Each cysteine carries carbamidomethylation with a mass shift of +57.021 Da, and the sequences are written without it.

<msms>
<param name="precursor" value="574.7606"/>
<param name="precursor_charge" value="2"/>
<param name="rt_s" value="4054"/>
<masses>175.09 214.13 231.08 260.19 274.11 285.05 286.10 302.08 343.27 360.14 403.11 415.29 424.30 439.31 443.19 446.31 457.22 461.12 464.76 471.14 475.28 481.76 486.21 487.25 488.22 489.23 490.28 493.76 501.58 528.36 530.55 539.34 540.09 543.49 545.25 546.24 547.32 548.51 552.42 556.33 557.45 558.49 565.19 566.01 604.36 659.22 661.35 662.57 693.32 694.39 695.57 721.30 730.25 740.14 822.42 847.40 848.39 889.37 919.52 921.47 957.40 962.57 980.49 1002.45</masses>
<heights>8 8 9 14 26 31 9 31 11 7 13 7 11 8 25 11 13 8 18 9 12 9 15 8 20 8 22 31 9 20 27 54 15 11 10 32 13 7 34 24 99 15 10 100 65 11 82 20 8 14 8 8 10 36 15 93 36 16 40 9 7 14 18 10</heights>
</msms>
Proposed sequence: WDWGNSEVR
Certainty: very strong, 99%
Alternatives: none found
Monoisotopic mass: 1147.5047 Da; Intensity explained: 41%; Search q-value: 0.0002; Protein: TonB-dependent receptor (MXAN_6911, Q1CX48); Location: 317-325; Order taken from the database: E7-V8
Marked peaks: 175.09 -> y1, 274.11 -> a2 or y2, 302.08 -> b2, 403.11 -> y3, 415.29 -> y7-H2O++, 424.30 -> y7++, 481.76 -> y8++, 488.22 -> b3, 489.23 -> b3 isotope, 490.28 -> y4, 545.25 -> b4, 566.01 -> parent-H2O++, 604.36 -> y5, 659.22 -> b5, 661.35 -> y6, 847.40 -> y7, 848.39 -> y7 isotope, 957.40 -> b8-NH3, 962.57 -> y8

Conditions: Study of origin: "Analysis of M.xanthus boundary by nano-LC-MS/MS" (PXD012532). Sample: Myxococcus xanthus DK 1622. The sample: strain: DK1622; material: colony cells from interaction zone; medium: CTT agar (1.5%); pairing: wild type with wild type (non-boundary); genotype: wild type. The digestion used trypsin. Spectra were recorded on LTQ Orbitrap Velos using CID fragmentation. The fragment scans are low resolution (about ±0.5 m/z).